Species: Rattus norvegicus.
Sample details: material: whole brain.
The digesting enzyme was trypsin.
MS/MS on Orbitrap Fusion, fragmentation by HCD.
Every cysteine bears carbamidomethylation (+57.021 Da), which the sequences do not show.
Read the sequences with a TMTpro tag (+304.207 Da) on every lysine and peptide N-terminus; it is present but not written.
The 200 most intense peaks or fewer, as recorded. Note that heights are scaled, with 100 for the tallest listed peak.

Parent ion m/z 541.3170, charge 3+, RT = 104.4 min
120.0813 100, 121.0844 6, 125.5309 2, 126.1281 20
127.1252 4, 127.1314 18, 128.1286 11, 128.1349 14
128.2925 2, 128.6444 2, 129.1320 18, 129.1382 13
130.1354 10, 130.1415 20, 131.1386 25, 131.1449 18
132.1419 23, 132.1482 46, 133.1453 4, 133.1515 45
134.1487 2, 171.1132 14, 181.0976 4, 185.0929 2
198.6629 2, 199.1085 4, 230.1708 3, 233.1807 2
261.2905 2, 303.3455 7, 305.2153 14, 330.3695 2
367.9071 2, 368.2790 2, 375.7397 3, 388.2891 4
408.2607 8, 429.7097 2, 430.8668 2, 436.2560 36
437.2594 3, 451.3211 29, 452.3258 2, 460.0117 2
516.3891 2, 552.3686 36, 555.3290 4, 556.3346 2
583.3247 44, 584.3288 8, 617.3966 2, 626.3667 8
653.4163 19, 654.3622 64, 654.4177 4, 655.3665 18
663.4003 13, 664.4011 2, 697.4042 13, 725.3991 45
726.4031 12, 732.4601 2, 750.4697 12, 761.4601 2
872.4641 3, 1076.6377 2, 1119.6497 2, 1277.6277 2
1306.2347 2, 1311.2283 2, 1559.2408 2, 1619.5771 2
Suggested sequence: MFAAFPTTK
ID confidence: 0.99
Modified residues: only the fixed ones
Monoisotopic mass: 1620.9195 Da
Precursor mass error: +6.0 ppm
Matched intensity: 91%
Bonds covered: 8 of 8
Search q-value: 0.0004
Explained peaks:
120.0813 → imm(F)
121.0844 → imm(F) isotope
126.1281 → reporter ion
127.1252 → reporter ion
127.1314 → reporter ion
128.1286 → reporter ion
128.1349 → reporter ion
129.1320 → reporter ion
129.1382 → reporter ion
130.1354 → reporter ion
130.1415 → reporter ion
131.1386 → reporter ion
131.1449 → reporter ion
132.1419 → reporter ion
132.1482 → reporter ion
133.1453 → reporter ion
133.1515 → reporter ion
134.1487 → reporter ion
171.1132 → int PT-CO
181.0976 → int PT-H2O
199.1085 → int PT
305.2153 → whole tag
375.7397 → y4++
408.2607 → a1
436.2560 → b1
437.2594 → b1 isotope
451.3211 → y1
452.3258 → y1 isotope
552.3686 → y2
555.3290 → a2
556.3346 → a2 isotope
583.3247 → b2
584.3288 → b2 isotope
626.3667 → a3
653.4163 → y3
654.3622 → b3
654.4177 → y3 isotope
655.3665 → b3 isotope
697.4042 → a4
725.3991 → b4
726.4031 → b4 isotope
732.4601 → y4-H2O
750.4697 → y4
872.4641 → b5